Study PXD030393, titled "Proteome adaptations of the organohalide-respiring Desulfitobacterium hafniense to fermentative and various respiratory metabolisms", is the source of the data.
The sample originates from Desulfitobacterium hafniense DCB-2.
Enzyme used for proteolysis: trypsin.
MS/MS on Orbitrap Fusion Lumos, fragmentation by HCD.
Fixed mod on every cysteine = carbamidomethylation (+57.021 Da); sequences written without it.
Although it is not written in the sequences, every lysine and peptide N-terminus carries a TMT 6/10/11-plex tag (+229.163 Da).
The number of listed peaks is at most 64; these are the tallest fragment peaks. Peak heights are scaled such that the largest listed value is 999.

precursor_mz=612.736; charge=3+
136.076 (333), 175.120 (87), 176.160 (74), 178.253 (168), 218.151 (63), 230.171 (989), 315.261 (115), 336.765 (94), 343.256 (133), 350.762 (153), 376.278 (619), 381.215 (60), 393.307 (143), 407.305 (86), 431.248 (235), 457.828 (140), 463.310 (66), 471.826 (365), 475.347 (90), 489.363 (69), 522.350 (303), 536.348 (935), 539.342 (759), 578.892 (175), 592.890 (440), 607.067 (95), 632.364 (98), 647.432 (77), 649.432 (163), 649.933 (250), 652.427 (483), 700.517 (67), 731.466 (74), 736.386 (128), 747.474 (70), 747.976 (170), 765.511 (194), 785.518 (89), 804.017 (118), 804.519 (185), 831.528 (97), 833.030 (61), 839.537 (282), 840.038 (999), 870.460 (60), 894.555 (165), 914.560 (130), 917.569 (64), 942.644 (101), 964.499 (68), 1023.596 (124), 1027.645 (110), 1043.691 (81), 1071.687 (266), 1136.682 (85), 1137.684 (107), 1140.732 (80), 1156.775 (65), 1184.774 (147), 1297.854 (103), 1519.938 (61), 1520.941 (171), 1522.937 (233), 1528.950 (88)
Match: LKLEEIIYK
Match confidence: 0.99
Modifications: only the fixed ones; Elemental formula: C79[13C]12H153N14[15N]3O21; Monoisotopic mass: 1835.1741 Da; Bonds covered: 8 of 8; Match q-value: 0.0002; Protein: Nitroreductase (Dhaf_0921, B8FY97); Position in protein: 193-201; Taxon: Desulfitobacterium hafniense; Neutral mass: 1835.186 Da; Stretches of unproven order: none
Ion assignments:
376.278 y1 +K
539.342 y2 +Y
652.427 y3 +I
765.511 y4 +I
894.555 y5 +E
1023.596 y6 +E
1136.682 y7 +L
747.474 y8²⁺ +K
343.256 b1 +L
700.517 b2 +K
350.762 b2²⁺
407.305 b3²⁺ +L
942.644 b4 +E
471.826 b4²⁺
1071.687 b5 +E
536.348 b5²⁺
1184.774 b6 +I
592.890 b6²⁺
1297.854 b7 +I
649.432 b7²⁺
463.310 b4-NH3²⁺
315.261 a1
1043.691 a5
1156.775 a6
136.076 Y immonium
230.171 intact tag
649.933 b7²⁺ 13C
1137.684 y7 13C